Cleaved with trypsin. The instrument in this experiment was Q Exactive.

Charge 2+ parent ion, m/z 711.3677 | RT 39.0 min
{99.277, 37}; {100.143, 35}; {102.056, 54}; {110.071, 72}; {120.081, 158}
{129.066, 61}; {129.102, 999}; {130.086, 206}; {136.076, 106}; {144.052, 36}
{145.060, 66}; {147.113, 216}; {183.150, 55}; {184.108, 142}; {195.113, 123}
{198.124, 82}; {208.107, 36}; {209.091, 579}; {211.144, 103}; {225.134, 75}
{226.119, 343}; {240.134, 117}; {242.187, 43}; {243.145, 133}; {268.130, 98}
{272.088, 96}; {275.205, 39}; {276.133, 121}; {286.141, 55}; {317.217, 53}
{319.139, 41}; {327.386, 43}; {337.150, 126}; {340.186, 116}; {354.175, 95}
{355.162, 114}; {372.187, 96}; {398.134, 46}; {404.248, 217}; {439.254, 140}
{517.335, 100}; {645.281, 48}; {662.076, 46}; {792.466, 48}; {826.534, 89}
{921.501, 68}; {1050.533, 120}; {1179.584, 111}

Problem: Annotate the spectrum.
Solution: immonium E = 102.056; immonium F = 120.081; y1-H2O+ = 129.102; y1-NH3+ = 130.086; y1+ = 147.113; b2-H2O+ = 225.134; b2-NH3+ = 226.119; y2-H2O+ = 242.187; b2+ = 243.145; y3+ = 317.217; b3-H2O+ = 354.175; b3-NH3+ = 355.162; b3+ = 372.187; y4+ = 404.248; y5+ = 517.335; y7+ = 792.466; y8+ = 921.501; y9+ = 1050.533; y10+ = 1179.584

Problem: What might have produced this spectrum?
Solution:
1) NKEEEFQLSGLK [firm, 99%]

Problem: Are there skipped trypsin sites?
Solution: 1 (after K2).

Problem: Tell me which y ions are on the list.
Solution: y1, y3, y4, y5, y7, y8, y9 and y10.

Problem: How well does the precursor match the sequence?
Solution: The m/z should be 711.3672 in theory, so the error is +0.7 ppm.